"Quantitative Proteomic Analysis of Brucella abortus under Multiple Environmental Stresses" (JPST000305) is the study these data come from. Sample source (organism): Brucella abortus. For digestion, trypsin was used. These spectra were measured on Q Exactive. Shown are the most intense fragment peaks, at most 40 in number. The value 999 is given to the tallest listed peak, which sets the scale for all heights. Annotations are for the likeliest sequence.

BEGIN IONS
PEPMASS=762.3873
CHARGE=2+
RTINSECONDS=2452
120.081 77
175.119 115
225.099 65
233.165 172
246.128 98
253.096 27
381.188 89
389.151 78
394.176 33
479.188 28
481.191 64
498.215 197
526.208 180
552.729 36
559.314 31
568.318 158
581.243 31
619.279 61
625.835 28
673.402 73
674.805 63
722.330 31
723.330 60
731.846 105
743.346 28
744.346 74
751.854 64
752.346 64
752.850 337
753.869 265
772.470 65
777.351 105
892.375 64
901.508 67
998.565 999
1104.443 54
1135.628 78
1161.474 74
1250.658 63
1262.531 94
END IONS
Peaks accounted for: y1 = 175.12 | int(DH-CO) = 225.10 | a2 = 246.13 | int(DH) = 253.10 | b3 = 389.15 | int(DHPE) = 479.19 | a4 = 498.22 | b4 = 526.21 | y10-H2O²⁺ = 559.31 | y10²⁺ = 568.32 | y11²⁺ = 625.84 | y6 = 673.40 | precursor-NH3²⁺ = 753.87 | y7 = 772.47 | y8 = 901.51 | y9 = 998.57 | y10 = 1135.63 | y11 = 1250.66
Interpretation: C[+57.0215]LDHPEVQALVSR
Certainty: very high
PTMs: carbamidomethylation on C1 | Calculated mass: 1522.7562 Da | Error: +2.5 ppm | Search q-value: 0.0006 | Protein: UDP-N-acetylmuramate--L-alanine ligase (murC, Q57C79) | Species: Brucella abortus | Observed mass: 1522.760 Da | Cleavage: one end was not made by the enzyme | Residues the ladder does not order: C1-L2, Q8-S12